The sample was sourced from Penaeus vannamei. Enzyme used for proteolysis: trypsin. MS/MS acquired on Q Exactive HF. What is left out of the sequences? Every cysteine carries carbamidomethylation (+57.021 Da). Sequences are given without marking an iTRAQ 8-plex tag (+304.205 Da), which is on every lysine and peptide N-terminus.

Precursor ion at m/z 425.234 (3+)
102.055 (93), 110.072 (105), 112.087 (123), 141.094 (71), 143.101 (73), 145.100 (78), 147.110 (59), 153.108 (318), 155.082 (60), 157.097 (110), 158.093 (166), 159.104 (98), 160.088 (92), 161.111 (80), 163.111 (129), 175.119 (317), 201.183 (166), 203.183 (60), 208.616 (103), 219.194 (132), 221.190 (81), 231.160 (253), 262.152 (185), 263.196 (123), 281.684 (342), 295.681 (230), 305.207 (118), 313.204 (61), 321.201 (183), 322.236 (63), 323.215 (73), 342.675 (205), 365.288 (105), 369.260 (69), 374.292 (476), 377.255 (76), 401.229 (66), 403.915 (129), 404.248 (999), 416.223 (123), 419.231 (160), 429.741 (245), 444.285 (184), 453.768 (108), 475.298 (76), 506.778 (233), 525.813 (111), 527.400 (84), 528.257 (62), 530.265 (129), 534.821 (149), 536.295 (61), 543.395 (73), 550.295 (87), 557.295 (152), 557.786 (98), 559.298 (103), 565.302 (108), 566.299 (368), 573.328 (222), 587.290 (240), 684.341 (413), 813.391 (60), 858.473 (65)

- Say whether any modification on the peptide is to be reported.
  No.

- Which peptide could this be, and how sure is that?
  #1 REPGGGPGSR 99%

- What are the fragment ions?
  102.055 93 imm(E)
110.072 105 unassigned
112.087 123 imm(R-NH3)
141.094 71 unassigned
143.101 73 unassigned
145.100 78 unassigned
147.110 59 unassigned
153.108 318 unassigned
155.082 60 unassigned
157.097 110 unassigned
158.093 166 y1-NH3+
159.104 98 unassigned
160.088 92 y3++
161.111 80 unassigned
163.111 129 unassigned
175.119 317 y1+
201.183 166 unassigned
203.183 60 unassigned
208.616 103 y4++
219.194 132 unassigned
221.190 81 unassigned
231.160 253 b1++
262.152 185 y2+
263.196 123 unassigned
281.684 342 unassigned
295.681 230 b2++
305.207 118 unassigned
313.204 61 unassigned
321.201 183 unassigned
322.236 63 unassigned
323.215 73 unassigned
342.675 205 y8++
365.288 105 unassigned
369.260 69 unassigned
374.292 476 unassigned
377.255 76 unassigned
401.229 66 b5++
403.915 129 unassigned
404.248 999 unassigned
416.223 123 y4+
419.231 160 precursor-H2O+++
429.741 245 b6++
444.285 184 unassigned
453.768 108 unassigned
475.298 76 unassigned
506.778 233 b8++
525.813 111 unassigned
527.400 84 unassigned
528.257 62 unassigned
530.265 129 y6+
534.821 149 unassigned
536.295 61 unassigned
543.395 73 unassigned
550.295 87 b9++
557.295 152 unassigned
557.786 98 unassigned
559.298 103 unassigned
565.302 108 unassigned
566.299 368 unassigned
573.328 222 b2-NH3+
587.290 240 y7+
684.341 413 y8+
813.391 60 y9+
858.473 65 b6+

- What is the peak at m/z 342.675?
  m/z 342.675 = y8++; the last 8 residues (PGGGPGSR), charge 2+.

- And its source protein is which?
  Putative eukaryotic translation initiation factor 4 gamma 1-like isoform X2 (C7M84_020126, A0A3R7PWX2), residues 234 to 243.

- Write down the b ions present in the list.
  b1, b2, b5, b6, b8 and b9.

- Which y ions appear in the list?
  y1, y2, y3, y4, y6, y7, y8 and y9.